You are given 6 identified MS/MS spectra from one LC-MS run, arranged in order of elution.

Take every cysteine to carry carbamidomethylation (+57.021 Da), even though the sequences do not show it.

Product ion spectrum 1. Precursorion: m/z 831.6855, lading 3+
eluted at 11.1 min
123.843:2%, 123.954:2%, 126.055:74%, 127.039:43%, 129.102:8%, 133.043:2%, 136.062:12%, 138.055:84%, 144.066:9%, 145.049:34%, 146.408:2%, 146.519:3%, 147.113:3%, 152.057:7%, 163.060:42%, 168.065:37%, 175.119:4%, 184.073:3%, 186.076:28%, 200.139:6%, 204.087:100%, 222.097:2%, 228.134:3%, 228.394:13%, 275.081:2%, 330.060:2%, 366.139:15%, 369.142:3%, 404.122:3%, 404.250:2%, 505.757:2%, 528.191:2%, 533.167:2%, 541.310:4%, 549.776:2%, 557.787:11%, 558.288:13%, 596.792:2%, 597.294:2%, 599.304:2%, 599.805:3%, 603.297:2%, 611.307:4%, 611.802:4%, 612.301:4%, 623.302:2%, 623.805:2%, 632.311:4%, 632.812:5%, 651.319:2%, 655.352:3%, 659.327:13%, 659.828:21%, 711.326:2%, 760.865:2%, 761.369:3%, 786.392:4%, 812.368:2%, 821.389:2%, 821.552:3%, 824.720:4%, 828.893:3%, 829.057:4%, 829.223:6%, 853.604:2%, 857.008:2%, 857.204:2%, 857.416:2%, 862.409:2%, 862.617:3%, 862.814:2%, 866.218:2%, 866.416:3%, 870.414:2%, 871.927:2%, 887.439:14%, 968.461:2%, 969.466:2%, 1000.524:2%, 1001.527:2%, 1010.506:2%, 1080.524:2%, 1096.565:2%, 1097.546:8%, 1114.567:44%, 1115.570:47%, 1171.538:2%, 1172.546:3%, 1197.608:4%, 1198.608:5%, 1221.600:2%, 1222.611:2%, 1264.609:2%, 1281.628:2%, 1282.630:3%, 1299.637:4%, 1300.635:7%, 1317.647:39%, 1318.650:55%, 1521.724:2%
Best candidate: NITMNHTGVK, carrying an N-glycan of composition HexNAc2Hex6 (+1378.476 Da) at an undetermined site - 0.90
Annotation: 129.102 (y1-H2O), 138.055 (ox HexNAc fragment), 144.066 (ox HexNAc fragment), 147.113 (y1), 168.065 (ox HexNAc-2H2O), 186.076 (ox HexNAc-H2O), 200.139 (a2), 204.087 (ox HexNAc), 228.134 (b2), 366.139 (ox HexHexNAc), 404.250 (y4), 528.191 (ox Hex2HexNAc), 541.310 (y5), 557.787 (Y0 2+), 558.288 (Y0 2+ iso1), 655.352 (y6), 659.327 (Y1 2+), 659.828 (Y1 2+ iso1), 711.326 (b6), 760.865 (Y2 2+), 761.369 (Y2 2+ iso1), 786.392 (y7), 812.368 (b7), 870.414 (y8-NH3), 887.439 (y8), 968.461 (b9), 969.466 (b9 iso1), 1000.524 (y9), 1001.527 (y9 iso1), 1114.567 (Y0), 1115.570 (Y0 iso1), 1317.647 (Y1), 1318.650 (Y1 iso1)

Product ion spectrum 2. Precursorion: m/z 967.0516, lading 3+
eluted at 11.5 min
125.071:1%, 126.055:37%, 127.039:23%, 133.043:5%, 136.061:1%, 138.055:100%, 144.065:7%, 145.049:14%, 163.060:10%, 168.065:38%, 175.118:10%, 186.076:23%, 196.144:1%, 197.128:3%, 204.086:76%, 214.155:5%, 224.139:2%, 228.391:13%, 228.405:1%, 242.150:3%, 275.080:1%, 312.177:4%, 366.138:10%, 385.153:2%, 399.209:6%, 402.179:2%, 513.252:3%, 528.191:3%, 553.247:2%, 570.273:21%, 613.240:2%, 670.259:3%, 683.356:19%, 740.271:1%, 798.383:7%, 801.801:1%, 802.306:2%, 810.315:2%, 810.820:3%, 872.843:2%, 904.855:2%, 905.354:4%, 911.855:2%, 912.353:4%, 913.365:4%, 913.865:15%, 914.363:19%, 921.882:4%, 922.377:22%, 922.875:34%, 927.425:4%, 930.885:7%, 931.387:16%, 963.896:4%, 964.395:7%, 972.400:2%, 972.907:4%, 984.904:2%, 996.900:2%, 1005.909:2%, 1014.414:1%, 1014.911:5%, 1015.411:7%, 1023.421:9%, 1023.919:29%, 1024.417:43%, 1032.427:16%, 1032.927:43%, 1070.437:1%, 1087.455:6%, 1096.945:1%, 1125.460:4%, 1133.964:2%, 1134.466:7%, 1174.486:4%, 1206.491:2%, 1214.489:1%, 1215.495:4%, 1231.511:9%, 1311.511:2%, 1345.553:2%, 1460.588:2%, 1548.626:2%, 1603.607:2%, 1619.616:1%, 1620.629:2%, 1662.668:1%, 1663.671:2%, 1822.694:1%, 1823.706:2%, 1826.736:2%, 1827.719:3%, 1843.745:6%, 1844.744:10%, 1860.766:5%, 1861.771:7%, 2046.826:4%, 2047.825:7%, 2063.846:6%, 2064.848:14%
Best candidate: QLCNNGSCEDIGNSHR, glycosylated (about 1038 Da of glycan, composition uncertain) - 0.90
Annotation: 133.043 (imm. C(cam)), 138.055 (ox HexNAc fragment), 144.065 (ox HexNAc fragment), 168.065 (ox HexNAc-2H2O), 175.118 (y1), 186.076 (ox HexNAc-H2O), 204.086 (ox HexNAc), 214.155 (a2), 224.139 (b2-H2O), 242.150 (b2), 275.080 (CN internal), 312.177 (y2), 366.138 (ox HexHexNAc), 385.153 (b3-NH3), 399.209 (y3), 402.179 (b3), 513.252 (y4), 528.191 (ox Hex2HexNAc), 553.247 (y5-NH3), 570.273 (y5), 613.240 (b5-NH3), 670.259 (b6-NH3), 683.356 (y6), 798.383 (y7), 801.801 (y14-NH3 2+), 802.306 (y14-NH3 2+ iso1), 810.315 (y14 2+), 810.820 (y14 2+ iso1), 927.425 (y8), 930.885 (Y0 2+), 931.387 (Y0 2+ iso1), 1032.427 (Y1 2+), 1070.437 (y9-NH3), 1087.455 (y9), 1133.964 (Y2 2+), 1174.486 (y10), 1214.489 (y11-NH3), 1231.511 (y11), 1345.553 (y12), 1619.616 (y14), 1620.629 (y14 iso1), 1860.766 (Y0), 1861.771 (Y0 iso1), 2063.846 (Y1), 2064.848 (Y1 iso1)

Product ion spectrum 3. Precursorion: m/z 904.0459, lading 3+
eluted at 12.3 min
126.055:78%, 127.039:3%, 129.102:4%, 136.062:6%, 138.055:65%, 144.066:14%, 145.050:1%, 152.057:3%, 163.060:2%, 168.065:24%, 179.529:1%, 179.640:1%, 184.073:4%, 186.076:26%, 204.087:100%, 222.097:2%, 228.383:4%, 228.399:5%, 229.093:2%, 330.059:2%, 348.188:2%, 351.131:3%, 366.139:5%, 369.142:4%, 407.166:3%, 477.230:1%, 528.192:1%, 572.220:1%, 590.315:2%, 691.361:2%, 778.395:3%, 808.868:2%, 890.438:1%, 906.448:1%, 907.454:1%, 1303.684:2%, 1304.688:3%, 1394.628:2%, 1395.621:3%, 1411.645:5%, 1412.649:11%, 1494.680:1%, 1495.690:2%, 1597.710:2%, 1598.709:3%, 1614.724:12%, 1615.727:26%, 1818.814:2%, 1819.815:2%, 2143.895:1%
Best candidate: NNYN[Glycan:HexNAc4Hex3]QSTLESNK - 0.90
Annotation: 129.102 (y1-H2O), 138.055 (ox HexNAc fragment), 144.066 (ox HexNAc fragment), 168.065 (ox HexNAc-2H2O), 186.076 (ox HexNAc-H2O), 204.087 (ox HexNAc), 229.093 (b2), 348.188 (y3), 366.139 (ox HexHexNAc), 477.230 (y4), 528.192 (ox Hex2HexNAc), 590.315 (y5), 691.361 (y6), 778.395 (y7), 906.448 (y8), 907.454 (y8 iso1), 1411.645 (Y0), 1614.724 (Y1)

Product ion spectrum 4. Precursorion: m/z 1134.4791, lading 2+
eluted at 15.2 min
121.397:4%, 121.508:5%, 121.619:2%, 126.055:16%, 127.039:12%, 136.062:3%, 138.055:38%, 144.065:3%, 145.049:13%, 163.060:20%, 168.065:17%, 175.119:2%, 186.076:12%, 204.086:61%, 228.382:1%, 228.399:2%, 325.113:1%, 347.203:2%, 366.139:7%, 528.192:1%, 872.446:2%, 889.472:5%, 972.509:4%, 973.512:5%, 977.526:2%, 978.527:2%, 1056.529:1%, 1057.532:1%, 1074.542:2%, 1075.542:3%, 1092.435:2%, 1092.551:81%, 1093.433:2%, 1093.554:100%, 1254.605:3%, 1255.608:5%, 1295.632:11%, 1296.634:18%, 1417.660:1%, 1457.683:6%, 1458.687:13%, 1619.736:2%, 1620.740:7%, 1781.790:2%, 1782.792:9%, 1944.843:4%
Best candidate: DTLN[Glycan:HexNAc2Hex6]VTAR - 0.90
Annotation: 138.055 (ox HexNAc fragment), 144.065 (ox HexNAc fragment), 168.065 (ox HexNAc-2H2O), 175.119 (y1), 186.076 (ox HexNAc-H2O), 204.086 (ox HexNAc), 347.203 (y3), 366.139 (ox HexHexNAc), 528.192 (ox Hex2HexNAc), 889.472 (Y0), 1092.551 (Y1), 1093.554 (Y1 iso1), 1295.632 (Y2), 1457.683 (Y3), 1619.736 (Y4), 1781.790 (Y5)

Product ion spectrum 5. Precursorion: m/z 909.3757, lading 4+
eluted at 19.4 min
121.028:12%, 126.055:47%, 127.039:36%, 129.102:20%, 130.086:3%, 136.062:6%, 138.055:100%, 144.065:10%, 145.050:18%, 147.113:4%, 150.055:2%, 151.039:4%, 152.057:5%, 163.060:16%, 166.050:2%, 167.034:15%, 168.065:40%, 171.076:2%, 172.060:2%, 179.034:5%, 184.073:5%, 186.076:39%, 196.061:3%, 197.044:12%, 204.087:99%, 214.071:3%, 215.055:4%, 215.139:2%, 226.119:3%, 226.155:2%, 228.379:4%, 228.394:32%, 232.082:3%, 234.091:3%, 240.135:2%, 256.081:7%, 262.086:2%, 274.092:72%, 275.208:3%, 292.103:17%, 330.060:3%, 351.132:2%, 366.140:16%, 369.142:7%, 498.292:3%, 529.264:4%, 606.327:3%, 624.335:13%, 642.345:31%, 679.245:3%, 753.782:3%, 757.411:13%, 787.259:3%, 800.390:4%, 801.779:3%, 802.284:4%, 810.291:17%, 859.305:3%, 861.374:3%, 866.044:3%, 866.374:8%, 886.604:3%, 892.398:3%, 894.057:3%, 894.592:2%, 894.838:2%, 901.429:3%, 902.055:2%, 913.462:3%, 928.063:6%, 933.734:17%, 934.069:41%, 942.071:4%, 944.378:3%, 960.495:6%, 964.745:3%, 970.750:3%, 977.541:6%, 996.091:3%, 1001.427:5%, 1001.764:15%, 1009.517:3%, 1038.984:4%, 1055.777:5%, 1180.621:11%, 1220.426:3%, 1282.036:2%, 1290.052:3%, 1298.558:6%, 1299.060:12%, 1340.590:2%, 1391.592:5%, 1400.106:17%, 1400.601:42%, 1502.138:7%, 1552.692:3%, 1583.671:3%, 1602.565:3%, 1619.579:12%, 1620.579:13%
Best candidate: CTCNNHATTCHFDPAVYNKTGK with an N-glycan of about 1038 Da, composition not settled - 0.90
Annotation: 129.102 (y1-H2O), 130.086 (y1-NH3), 138.055 (ox HexNAc fragment), 144.065 (ox HexNAc fragment), 147.113 (y1), 168.065 (ox HexNAc-2H2O), 186.076 (ox HexNAc-H2O), 204.087 (ox HexNAc), 234.091 (a2), 262.086 (b2), 366.140 (ox HexHexNAc), 679.245 (b11 2+), 787.259 (b6), 801.779 (b13-NH3 2+), 802.284 (b13-NH3 2+ iso1), 810.291 (b13 2+), 866.044 (Y0 3+), 866.374 (Y0 3+ iso1), 933.734 (Y1 3+), 934.069 (Y1 3+ iso1), 977.541 (y9), 1001.427 (Y2 3+), 1001.764 (Y2 3+ iso1), 1220.426 (b10), 1298.558 (Y0 2+), 1299.060 (Y0 2+ iso1), 1400.106 (Y1 2+), 1400.601 (Y1 2+ iso1), 1602.565 (b13-NH3), 1619.579 (b13), 1620.579 (b13 iso1)

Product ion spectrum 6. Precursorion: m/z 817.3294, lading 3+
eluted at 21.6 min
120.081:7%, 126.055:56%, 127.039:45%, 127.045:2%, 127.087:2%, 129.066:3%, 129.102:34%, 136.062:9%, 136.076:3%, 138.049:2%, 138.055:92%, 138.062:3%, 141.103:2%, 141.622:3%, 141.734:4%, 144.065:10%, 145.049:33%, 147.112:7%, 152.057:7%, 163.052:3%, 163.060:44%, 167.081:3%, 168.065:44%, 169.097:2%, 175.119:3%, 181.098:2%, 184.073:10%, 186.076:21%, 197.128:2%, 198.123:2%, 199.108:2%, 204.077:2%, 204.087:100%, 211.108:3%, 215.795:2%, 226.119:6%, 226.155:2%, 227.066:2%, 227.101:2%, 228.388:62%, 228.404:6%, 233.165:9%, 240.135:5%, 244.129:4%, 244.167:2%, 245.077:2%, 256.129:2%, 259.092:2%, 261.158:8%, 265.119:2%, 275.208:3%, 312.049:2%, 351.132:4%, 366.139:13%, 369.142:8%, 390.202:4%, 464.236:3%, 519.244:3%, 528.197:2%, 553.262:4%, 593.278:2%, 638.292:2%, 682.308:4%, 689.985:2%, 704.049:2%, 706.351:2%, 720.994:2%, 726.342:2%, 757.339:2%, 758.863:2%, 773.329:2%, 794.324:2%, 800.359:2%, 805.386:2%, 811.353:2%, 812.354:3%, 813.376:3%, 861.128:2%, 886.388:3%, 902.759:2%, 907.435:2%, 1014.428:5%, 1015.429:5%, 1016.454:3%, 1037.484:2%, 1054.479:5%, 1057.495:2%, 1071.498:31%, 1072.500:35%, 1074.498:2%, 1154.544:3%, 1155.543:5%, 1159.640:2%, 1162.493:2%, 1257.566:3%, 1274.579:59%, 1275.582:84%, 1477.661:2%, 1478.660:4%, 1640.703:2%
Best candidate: LFEEYEN[Glycan:HexNAc2Hex6]K - 0.90
Annotation: 120.081 (imm. F), 129.102 (y1-H2O), 136.076 (imm. Y), 138.055 (ox HexNAc fragment), 144.065 (ox HexNAc fragment), 147.112 (y1), 168.065 (ox HexNAc-2H2O), 186.076 (ox HexNAc-H2O), 204.087 (ox HexNAc), 233.165 (a2), 244.129 (y2-NH3), 259.092 (EE internal), 261.158 (b2), 366.139 (ox HexHexNAc), 390.202 (b3), 519.244 (b4), 528.197 (ox Hex2HexNAc), 553.262 (y4), 682.308 (b5), 794.324 (y6-NH3), 811.353 (b6), 1071.498 (Y0), 1072.500 (Y0 iso1), 1274.579 (Y1), 1275.582 (Y1 iso1), 1477.661 (Y2), 1478.660 (Y2 iso1)

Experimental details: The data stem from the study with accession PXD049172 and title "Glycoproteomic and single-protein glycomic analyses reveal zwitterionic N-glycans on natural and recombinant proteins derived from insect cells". Species listed for the study: Spodoptera frugiperda and Trichoplusia ni. Experimental condition: strain: Sf9; material: whole cell lysate; medium: IPL-41 medium without additives; time: 4 days; extract: tryptic glycopeptides, IP-HILIC enriched; fraction: IP-HILIC fraction 35. The proteins had been digested by trypsin. For these measurements the instrument was Orbitrap Exploris 480.